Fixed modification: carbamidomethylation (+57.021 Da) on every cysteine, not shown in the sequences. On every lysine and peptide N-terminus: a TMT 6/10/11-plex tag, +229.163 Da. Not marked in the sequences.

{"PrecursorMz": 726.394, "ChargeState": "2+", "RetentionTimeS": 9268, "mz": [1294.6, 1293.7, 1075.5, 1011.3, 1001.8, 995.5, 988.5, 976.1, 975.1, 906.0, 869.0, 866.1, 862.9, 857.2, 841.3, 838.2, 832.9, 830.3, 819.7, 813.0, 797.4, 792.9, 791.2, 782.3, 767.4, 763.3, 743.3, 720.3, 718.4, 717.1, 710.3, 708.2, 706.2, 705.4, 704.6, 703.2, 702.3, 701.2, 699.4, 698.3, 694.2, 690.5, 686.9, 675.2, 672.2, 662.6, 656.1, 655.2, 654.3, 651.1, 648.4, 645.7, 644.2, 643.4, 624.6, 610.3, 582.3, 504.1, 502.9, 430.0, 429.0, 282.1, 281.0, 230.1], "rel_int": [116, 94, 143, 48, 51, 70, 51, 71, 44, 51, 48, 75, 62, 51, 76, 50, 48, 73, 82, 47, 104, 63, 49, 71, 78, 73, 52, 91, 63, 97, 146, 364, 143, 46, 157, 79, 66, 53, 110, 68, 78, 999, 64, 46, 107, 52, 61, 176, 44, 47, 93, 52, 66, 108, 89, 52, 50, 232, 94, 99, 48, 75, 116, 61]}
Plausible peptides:
1. FSFSVPTGQPR [probable, 85%]
Mods: only the fixed ones
Calculated mass: 1450.7772 Da
Bonds covered: 6 of 10
Protein match: Cytochrome P450 2D3 (Cyp2d3, P12938)
Taxon: Rattus norvegicus
Precursor neutral mass: 1450.773 Da
Stretches of unproven order: P6-T7, G8-R11
Explained peaks:
655.2 y6
656.1 y6 iso1
698.3 b4
717.1 precursor-H2O²⁺
797.4 b5
841.3 y8
988.5 y9
995.5 b7
1075.5 y10

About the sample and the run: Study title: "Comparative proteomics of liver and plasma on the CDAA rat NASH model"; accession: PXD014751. The origin of the sample is Rattus norvegicus. The enzyme used for digestion was trypsin. Measured on Orbitrap Fusion Lumos (CID). Expect fragment mass errors of up to 0.5 m/z.